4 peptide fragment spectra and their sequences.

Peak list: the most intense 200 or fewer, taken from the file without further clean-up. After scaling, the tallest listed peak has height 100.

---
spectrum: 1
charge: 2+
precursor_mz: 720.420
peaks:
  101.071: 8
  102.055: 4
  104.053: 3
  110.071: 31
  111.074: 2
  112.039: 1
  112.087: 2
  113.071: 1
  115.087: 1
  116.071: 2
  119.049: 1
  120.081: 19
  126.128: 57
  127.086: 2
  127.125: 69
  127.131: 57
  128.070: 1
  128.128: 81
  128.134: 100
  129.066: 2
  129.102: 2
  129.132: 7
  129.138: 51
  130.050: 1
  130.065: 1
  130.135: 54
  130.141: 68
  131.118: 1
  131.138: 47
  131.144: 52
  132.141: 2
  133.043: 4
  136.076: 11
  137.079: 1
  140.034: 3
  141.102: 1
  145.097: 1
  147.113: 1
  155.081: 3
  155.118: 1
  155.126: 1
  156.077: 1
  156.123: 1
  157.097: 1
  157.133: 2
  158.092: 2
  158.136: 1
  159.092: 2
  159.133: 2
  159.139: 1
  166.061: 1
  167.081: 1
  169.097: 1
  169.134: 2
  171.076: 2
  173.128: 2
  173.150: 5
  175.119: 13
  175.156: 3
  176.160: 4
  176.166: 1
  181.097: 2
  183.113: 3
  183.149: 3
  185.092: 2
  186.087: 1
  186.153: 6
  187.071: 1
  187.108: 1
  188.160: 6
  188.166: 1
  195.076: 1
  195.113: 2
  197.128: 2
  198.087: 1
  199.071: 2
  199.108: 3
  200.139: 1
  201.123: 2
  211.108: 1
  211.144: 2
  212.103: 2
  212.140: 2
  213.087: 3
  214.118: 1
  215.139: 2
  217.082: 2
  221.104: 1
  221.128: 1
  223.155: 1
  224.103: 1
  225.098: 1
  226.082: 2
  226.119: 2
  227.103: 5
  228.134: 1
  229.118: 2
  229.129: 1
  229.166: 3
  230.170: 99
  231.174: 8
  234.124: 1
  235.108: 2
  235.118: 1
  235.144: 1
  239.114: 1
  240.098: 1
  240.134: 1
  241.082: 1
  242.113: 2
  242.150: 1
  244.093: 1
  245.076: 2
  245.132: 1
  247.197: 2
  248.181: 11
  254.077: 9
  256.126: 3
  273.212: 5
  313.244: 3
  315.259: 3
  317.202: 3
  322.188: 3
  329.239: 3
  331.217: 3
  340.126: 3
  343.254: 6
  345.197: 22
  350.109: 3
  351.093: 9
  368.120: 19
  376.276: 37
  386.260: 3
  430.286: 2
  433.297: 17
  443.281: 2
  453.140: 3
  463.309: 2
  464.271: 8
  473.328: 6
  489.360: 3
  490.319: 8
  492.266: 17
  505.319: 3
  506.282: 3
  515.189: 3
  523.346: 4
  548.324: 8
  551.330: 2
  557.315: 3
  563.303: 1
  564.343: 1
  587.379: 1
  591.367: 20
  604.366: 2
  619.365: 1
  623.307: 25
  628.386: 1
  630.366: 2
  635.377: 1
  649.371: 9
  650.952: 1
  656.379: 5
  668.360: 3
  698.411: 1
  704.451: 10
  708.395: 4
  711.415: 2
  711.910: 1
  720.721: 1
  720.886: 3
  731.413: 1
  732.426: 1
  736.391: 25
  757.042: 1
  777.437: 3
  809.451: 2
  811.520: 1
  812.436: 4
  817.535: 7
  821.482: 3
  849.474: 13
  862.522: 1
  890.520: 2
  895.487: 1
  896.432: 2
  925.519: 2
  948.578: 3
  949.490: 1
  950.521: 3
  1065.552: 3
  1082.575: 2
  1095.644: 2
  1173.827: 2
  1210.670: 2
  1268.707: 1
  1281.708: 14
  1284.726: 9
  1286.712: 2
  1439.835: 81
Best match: (tmt)-DFMLITNK(tmt) 0.99
Molecular formula: C60[13C]8H112N12[15N]2O17S | Calculated monoisotopic mass: 1438.8260 Da | Protein match: Protein Churchill (CHURC1, Q8WUH1) | Taxon: Homo sapiens | Residues the ladder does not order: none
Matched peaks:
  128.134 reporter ion
  230.170 intact tag
  1439.835 precursor
  128.128 reporter ion
  127.125 reporter ion
  130.141 reporter ion
  127.131 reporter ion
  126.128 reporter ion
  130.135 reporter ion
  131.144 reporter ion
  129.138 reporter ion
  131.138 reporter ion
  376.276 y1
  623.307 b3
  736.391 b4
  345.197 b1
  591.367 y3
  120.081 imm F
  492.266 b2
  849.474 b5
  704.451 y4
  490.319 y2
  548.324 y7(2+)
  464.271 a2
  231.174 intact tag+i
  129.132 reporter ion
  817.535 y5
  708.395 a4
  821.482 a5
  104.053 imm M
  950.521 b6
  948.578 y6
  317.202 a1
  1095.644 y7
  711.415 precursor-H2O(2+)
  132.141 reporter ion+i

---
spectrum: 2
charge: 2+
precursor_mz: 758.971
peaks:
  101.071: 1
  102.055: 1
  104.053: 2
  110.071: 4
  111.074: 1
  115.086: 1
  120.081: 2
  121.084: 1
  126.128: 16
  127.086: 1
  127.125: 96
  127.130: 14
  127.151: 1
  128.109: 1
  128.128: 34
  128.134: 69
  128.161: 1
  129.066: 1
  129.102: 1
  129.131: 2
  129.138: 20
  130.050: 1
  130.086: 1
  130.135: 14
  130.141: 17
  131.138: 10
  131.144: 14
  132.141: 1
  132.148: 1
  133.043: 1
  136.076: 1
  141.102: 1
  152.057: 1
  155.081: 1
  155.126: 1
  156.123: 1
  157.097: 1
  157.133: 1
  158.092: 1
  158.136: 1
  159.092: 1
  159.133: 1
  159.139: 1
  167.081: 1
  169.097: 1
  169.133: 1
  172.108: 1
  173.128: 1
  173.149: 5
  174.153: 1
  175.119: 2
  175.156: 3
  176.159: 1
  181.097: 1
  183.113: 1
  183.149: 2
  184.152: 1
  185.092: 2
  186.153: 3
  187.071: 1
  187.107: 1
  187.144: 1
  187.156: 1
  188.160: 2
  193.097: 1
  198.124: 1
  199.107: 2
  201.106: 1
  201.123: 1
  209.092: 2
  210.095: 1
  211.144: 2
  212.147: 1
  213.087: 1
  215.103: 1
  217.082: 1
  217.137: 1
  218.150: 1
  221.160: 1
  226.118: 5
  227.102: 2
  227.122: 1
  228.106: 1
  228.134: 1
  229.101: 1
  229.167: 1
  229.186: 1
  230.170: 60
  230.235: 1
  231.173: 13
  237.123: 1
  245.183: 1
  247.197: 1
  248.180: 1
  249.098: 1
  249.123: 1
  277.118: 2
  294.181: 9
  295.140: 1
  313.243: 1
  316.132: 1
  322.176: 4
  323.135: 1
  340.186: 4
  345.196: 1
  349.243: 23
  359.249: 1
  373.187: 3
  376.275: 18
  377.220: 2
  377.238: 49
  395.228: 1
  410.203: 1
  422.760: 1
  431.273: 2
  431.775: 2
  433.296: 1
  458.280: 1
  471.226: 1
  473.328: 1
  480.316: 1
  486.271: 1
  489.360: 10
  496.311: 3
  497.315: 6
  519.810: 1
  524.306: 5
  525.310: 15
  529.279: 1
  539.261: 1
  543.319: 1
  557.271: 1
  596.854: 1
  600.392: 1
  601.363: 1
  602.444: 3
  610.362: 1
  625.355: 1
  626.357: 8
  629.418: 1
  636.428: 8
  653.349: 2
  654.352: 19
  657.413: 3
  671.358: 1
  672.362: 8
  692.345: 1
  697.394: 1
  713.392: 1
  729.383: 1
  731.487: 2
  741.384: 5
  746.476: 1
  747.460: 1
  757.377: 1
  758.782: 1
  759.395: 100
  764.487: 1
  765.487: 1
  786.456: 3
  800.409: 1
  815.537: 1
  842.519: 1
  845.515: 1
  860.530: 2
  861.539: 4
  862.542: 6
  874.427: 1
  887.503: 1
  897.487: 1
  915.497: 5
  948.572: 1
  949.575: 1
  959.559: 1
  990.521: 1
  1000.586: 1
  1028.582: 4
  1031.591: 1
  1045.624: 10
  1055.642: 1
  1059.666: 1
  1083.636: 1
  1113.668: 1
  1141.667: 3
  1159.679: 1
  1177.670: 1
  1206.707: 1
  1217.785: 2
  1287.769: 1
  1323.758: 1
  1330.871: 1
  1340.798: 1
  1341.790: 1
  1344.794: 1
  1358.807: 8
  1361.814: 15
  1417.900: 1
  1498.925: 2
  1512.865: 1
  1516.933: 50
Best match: (ac)-GSLK(tmt)EELLK(tmt) 0.90
Molecular formula: C63[13C]8H123N13[15N]2O20 | Calculated monoisotopic mass: 1515.9278 Da | Protein match: Switch-associated protein 70 (SWAP70, Q9UH65) | Taxon: Homo sapiens | Residues the ladder does not order: none
Matched peaks:
  127.125 reporter ion
  128.134 reporter ion
  230.170 intact tag
  1516.933 precursor
  128.128 reporter ion
  129.138 reporter ion
  376.275 y1
  130.141 reporter ion
  126.128 reporter ion
  130.135 reporter ion
  127.130 reporter ion
  131.144 reporter ion
  231.173 intact tag+i
  489.360 y2
  131.138 reporter ion
  915.497 b6
  1028.582 b7
  657.413 b4
  786.456 b5
  602.444 y3
  1141.667 b8
  731.487 y4
  1217.785 y6
  860.530 y5
  129.131 reporter ion
  887.503 a6
  1330.871 y7
  1417.900 y8
  1000.586 a7
  629.418 a4
  102.055 imm E
  600.392 y6-H2O(2+)
  842.519 y5-H2O
  359.249 y1-NH3
  1113.668 a8
  132.148 reporter ion+i
  132.141 reporter ion+i
  187.071 b2
  897.487 b6-H2O

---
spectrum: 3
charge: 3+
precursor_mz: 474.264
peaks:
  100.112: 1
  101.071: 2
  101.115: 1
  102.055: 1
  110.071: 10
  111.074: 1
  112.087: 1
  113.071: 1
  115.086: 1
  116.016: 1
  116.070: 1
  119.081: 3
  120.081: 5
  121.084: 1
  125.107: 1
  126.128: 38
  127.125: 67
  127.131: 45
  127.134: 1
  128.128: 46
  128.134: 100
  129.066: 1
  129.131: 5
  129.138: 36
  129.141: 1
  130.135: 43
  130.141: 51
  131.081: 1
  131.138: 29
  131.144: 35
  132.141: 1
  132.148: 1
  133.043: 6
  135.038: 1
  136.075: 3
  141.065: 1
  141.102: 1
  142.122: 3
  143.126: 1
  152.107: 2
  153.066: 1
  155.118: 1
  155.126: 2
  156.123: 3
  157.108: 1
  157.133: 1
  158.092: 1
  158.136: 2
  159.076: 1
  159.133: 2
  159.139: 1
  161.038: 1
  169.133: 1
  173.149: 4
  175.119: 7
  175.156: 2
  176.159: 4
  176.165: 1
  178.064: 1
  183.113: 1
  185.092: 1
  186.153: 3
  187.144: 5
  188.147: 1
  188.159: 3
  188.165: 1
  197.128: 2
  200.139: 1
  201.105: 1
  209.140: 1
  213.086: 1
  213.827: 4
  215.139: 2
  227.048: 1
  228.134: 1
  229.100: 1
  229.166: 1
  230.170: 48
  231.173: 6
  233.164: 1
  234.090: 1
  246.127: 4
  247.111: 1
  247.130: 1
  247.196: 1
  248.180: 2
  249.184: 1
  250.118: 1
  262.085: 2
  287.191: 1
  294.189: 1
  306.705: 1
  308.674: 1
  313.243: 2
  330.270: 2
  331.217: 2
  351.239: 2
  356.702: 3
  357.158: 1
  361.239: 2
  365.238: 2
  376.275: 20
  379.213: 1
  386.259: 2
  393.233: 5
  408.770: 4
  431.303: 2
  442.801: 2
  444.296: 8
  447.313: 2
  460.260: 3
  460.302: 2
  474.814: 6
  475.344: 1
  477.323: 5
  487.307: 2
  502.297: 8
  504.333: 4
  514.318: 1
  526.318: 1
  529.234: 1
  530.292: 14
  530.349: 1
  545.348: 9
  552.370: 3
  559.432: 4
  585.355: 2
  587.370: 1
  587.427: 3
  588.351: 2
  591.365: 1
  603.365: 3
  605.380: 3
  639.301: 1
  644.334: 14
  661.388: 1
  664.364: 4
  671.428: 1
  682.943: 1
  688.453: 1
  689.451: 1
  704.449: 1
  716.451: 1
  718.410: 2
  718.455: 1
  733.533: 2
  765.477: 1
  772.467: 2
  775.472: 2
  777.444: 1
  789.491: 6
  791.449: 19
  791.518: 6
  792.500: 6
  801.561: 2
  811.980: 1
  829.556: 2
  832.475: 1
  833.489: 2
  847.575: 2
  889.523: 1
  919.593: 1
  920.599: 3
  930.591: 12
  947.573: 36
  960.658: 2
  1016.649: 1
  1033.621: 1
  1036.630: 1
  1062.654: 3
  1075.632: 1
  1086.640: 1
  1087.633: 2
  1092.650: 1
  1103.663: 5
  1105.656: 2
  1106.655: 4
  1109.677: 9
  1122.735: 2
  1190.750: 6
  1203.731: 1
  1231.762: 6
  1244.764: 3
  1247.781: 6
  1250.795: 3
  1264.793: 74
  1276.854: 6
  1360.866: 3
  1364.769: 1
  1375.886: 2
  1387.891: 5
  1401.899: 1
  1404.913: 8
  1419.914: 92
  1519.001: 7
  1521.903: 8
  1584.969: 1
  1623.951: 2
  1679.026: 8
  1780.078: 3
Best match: (tmt)-YHNLC(cam)QK(tmt) 0.90
Molecular formula: C57[13C]8H103N15[15N]2O16S | Calculated monoisotopic mass: 1419.7698 Da | Protein match: F-box only protein 28 (FBXO28, Q9NVF7) | Taxon: Homo sapiens | Residues the ladder does not order: none
Matched peaks:
  128.134 reporter ion
  127.125 reporter ion
  130.141 reporter ion
  230.170 intact tag
  128.128 reporter ion
  127.131 reporter ion
  130.135 reporter ion
  126.128 reporter ion
  129.138 reporter ion
  131.144 reporter ion
  131.138 reporter ion
  376.275 y1
  644.334 b3
  530.292 b2
  110.071 imm H
  502.297 a2
  133.043 imm C(cam)
  231.173 intact tag+i
  393.233 b1
  129.131 reporter ion
  664.364 y3
  504.333 y2
  136.075 imm Y
  487.307 y2-NH3
  365.238 a1
  101.071 imm Q
  379.213 b4(2+)
  132.141 reporter ion+i
  132.148 reporter ion+i
  127.134 reporter ion
  111.074 imm H+i
  777.444 y4
  129.141 reporter ion

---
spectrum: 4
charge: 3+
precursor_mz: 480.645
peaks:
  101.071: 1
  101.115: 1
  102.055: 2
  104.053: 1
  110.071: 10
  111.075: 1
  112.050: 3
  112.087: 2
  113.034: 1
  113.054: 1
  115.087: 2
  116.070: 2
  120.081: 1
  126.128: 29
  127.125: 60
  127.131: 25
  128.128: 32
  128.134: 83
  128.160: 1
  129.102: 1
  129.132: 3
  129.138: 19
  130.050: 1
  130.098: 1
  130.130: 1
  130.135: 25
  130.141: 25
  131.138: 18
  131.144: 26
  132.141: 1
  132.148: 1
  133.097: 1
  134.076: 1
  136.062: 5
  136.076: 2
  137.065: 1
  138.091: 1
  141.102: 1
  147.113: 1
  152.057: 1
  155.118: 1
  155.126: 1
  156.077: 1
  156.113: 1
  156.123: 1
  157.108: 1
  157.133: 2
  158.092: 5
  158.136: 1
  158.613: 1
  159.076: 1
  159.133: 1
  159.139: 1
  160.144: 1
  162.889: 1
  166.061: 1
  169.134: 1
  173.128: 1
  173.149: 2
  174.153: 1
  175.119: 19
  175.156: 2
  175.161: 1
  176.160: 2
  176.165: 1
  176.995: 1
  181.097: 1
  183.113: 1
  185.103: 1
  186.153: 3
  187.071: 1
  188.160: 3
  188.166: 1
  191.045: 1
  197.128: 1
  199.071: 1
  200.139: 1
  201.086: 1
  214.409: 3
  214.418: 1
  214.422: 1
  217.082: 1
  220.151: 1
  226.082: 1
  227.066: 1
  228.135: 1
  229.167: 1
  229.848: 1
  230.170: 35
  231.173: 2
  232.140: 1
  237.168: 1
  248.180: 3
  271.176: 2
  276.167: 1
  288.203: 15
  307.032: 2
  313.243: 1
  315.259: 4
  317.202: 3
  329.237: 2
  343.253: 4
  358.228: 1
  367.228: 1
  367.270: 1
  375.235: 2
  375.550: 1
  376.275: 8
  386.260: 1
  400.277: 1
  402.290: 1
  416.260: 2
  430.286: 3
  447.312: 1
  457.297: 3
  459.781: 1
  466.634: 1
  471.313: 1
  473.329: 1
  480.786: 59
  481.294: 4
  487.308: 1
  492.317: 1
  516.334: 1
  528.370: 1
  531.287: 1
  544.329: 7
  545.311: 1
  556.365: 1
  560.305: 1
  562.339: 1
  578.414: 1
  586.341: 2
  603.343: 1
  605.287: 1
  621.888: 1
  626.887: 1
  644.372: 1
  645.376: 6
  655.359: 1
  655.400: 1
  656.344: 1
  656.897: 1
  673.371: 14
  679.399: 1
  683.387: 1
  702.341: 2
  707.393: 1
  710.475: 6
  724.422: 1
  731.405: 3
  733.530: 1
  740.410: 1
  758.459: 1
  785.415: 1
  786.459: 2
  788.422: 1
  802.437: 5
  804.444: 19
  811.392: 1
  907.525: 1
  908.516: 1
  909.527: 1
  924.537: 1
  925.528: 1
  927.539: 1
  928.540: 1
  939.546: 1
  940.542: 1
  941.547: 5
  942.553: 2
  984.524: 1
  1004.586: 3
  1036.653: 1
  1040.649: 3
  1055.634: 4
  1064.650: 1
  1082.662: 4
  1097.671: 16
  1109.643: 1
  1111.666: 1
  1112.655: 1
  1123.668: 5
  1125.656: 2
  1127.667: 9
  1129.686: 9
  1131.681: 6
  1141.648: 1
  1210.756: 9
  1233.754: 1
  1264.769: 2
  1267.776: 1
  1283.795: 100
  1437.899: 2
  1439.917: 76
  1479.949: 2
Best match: (tmt)-IGGSYK(tmt)K(tmt) 0.90
Molecular formula: C58[13C]12H117N12[15N]3O16 | Calculated monoisotopic mass: 1438.9116 Da | Protein match: Ceruloplasmin (CP, P00450) | Taxon: Homo sapiens | Residues the ladder does not order: none
Matched peaks:
  128.134 reporter ion
  1439.917 precursor
  127.125 reporter ion
  230.170 intact tag
  128.128 reporter ion
  126.128 reporter ion
  131.144 reporter ion
  127.131 reporter ion
  130.141 reporter ion
  130.135 reporter ion
  129.138 reporter ion
  131.138 reporter ion
  1097.671 y6
  376.275 y1
  544.329 b4
  343.253 b1
  315.259 a1
  1040.649 y5
  457.297 b3
  129.132 reporter ion
  136.076 imm Y
  231.173 intact tag+i
  400.277 b2
  1036.653 a6
  367.270 y2(2+)
  516.334 a4
  1064.650 b6
  492.317 y4(2+)
  707.393 b5
  132.148 reporter ion+i
  679.399 a5
  132.141 reporter ion+i
  733.530 y2
  130.130 reporter ion

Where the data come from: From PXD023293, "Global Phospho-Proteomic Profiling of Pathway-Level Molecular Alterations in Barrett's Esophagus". The sample derives from Homo sapiens. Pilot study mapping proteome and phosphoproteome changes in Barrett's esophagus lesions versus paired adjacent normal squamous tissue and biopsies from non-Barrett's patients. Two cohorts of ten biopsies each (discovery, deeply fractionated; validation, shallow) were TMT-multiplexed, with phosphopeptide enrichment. Cleavage enzyme: trypsin. Acquisition instrument: Q Exactive HF-X. These are deconvoluted peaks, so an ion of higher charge, the precursor included, can appear at its 1+ m/z.